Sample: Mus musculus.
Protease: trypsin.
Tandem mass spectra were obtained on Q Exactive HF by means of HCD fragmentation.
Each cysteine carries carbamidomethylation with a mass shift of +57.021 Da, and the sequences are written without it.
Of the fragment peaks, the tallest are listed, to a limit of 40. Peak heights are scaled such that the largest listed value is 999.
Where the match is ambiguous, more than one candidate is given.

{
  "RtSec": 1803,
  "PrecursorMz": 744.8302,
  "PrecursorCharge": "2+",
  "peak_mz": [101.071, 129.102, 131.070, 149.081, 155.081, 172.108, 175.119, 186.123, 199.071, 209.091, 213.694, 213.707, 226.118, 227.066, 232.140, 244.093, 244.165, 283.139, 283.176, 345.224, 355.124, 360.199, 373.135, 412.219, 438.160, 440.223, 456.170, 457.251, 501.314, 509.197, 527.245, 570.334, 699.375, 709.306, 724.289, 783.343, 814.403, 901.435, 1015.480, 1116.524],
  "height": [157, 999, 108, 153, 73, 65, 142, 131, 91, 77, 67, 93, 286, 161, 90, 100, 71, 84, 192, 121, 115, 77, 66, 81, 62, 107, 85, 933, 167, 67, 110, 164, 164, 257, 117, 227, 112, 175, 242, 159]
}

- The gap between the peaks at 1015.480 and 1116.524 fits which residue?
  The gap comes to 101.044. The residue that fits is threonine (T), residue mass 101.048.

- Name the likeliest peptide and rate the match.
  #1 EDQTNSDELPGQR - confident, 99%

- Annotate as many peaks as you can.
  101.071 imm. Q | 155.081 PG internal | 175.119 y1 | 227.066 b2-H2O | 244.093 DQ internal | 283.139 PGQ internal | 355.124 b3-H2O | 360.199 y3 | 373.135 b3 | 440.223 y4-NH3 | 456.170 b4-H2O | 457.251 y4 | 570.334 y5 | 699.375 y6 | 814.403 y7 | 901.435 y8 | 1015.480 y9 | 1116.524 y10

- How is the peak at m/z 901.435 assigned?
  The ion y8 accounts for m/z 901.435: the last 8 residues (SDELPGQR), charge 1+.

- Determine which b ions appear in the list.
  b3.

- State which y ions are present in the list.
  y1, y3, y4, y5, y6, y7, y8, y9 and y10.